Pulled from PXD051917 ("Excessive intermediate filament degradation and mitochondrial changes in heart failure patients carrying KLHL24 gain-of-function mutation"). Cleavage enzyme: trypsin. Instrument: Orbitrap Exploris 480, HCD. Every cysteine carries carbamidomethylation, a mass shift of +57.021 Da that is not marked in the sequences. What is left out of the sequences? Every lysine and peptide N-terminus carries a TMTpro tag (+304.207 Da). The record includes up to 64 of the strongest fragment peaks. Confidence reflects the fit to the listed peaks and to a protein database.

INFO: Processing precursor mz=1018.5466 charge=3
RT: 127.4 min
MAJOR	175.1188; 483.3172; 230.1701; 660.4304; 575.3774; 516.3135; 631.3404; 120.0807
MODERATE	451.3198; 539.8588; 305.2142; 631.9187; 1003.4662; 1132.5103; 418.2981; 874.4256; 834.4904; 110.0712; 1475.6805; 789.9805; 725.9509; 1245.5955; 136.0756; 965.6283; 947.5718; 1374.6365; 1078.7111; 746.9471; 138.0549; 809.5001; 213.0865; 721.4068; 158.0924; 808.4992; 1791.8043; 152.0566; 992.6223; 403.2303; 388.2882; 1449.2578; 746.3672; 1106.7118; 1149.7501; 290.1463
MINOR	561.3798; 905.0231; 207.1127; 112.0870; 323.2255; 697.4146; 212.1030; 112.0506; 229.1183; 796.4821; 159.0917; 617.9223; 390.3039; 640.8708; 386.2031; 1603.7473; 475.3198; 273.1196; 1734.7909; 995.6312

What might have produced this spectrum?
LKDIALGMQTEIEEQDDILDR
How sure: 0.99

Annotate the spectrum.
175.1188  y1 +R
290.1463  y2 +D
403.2303  y3 +L
516.3135  y4 +I
631.3404  y5 +D
746.3672  y6 +D
874.4256  y7 +Q
1003.4662  y8 +E
1132.5103  y9 +E
1245.5955  y10 +I
1374.6365  y11 +E
1475.6805  y12 +T
1603.7473  y13 +Q
1734.7909  y14 +M
1791.8043  y15 +G
418.2981  b1 +L
965.6283  b3 +KD
483.3172  b3(2+)
1078.7111  b4 +I
539.8588  b4(2+)
1149.7501  b5 +A
575.3774  b5(2+)
631.9187  b6(2+) +L
660.4304  b7(2+) +G
725.9509  b8(2+) +M
789.9805  b9(2+) +Q
905.0231  b11(2+) +TE
158.0924  y1-NH3
273.1196  y2-NH3
386.2031  y3-NH3
390.3039  a1
229.1183  internal-DI
112.0870  immonium R-NH3
305.2142  whole tag